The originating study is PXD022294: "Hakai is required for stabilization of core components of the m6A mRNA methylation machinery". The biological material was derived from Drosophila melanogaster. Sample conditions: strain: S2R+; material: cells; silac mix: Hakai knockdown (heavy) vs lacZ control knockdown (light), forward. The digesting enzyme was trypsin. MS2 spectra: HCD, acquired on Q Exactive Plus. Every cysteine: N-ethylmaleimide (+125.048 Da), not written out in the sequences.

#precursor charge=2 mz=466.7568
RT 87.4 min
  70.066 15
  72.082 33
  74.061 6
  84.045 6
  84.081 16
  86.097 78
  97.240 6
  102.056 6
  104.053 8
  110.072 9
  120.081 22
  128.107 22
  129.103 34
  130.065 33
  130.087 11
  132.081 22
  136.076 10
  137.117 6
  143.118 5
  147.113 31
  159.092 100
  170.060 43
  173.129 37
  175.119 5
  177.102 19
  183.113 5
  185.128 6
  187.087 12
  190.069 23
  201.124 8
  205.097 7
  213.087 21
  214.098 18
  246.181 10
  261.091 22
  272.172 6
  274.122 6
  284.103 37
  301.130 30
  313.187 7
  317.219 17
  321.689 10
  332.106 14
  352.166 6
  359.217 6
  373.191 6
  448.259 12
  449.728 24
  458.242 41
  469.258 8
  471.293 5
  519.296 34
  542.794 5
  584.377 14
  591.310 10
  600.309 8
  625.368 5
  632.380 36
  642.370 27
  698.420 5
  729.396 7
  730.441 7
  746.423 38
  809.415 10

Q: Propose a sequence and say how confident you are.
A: WNIAMAVK
Confidence: confident

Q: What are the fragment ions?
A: {"y(1)": 147.113, "y(2)": 246.181, "y(3)": 317.219, "y(4)": 448.259, "y(5)": 519.296, "y(6)": 632.380, "y(7)": 746.423, "b(2)": 301.130, "y(1)-H2O": 129.103, "y(1)-NH3": 130.087, "y(7)-NH3": 729.396, "b(2)-NH3": 284.103, "precursor-NH3++": 458.242, "internal-IA": 185.128, "internal-AMA": 274.122, "internal-AMAV": 373.191, "imm V": 72.082, "imm K-NH3": 84.081, "imm L/I": 86.097, "imm M": 104.053, "imm W": 159.092}

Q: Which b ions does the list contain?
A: b2.

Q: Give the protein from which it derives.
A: FI06802p (CG31120-RB, B8A3W8), residues 242 to 249 (other genes whose proteins hold it: 2).